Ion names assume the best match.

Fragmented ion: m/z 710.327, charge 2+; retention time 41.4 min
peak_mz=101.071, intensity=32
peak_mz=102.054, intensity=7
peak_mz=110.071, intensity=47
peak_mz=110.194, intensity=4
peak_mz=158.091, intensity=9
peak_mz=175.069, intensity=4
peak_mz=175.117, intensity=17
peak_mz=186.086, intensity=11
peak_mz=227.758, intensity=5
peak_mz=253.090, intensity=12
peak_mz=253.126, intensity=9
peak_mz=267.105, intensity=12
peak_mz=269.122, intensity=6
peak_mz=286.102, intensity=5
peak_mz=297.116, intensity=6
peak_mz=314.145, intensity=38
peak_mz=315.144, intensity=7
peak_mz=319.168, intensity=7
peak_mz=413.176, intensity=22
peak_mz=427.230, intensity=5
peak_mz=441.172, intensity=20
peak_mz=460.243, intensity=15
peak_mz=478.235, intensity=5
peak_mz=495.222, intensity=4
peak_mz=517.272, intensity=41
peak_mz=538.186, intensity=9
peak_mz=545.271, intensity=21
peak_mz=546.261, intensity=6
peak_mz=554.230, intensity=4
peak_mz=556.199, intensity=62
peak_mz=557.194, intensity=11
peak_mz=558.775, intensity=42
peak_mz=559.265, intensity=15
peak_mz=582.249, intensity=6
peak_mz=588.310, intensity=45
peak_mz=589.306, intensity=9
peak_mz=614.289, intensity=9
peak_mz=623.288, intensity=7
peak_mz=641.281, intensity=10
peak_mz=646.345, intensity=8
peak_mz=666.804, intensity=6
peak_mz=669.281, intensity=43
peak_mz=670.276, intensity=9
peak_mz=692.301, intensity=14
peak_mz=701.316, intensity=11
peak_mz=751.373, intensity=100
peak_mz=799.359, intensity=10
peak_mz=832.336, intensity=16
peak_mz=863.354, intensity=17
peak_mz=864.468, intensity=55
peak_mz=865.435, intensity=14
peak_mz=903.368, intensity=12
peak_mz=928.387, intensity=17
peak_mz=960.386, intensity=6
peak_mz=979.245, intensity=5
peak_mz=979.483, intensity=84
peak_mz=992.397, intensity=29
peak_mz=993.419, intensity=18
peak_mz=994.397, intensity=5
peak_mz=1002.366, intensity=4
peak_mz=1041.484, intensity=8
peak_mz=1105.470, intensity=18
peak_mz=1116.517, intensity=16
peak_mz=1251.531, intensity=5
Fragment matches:
175.117	y1 +R
460.243	y4 +PST
517.272	y5 +G
588.310	y6 +A
751.373	y7 +Y
864.468	y8 +I
979.483	y9 +D
558.775	y10++ +H
623.288	y11++ +E
666.804	y12++ +S
175.069	b2 +SS
441.172	b4 +EH
556.199	b5 +D
669.281	b6 +I
832.336	b7 +Y
903.368	b8 +A
158.091	y1-NH3
614.289	y11-H2O++
286.102	b3-H2O
538.186	b5-H2O
413.176	a4
701.316	parent-H2O++
253.090	int HD
495.222	int EHDI
102.054	imm(E)
110.071	imm(H)
Possible sequences:
  SSEHDIYAGPSTR (99%)
Modified residues: none
Elemental formula: C59H90N18O23
Order not fixed by the main ion series: P10-T12

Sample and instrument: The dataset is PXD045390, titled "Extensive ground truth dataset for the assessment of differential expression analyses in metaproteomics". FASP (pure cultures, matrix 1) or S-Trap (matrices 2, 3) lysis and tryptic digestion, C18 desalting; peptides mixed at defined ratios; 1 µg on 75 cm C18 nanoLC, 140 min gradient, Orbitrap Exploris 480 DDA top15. The proteins were cleaved with trypsin. Fragmentation: HCD; instrument: Orbitrap Exploris 480.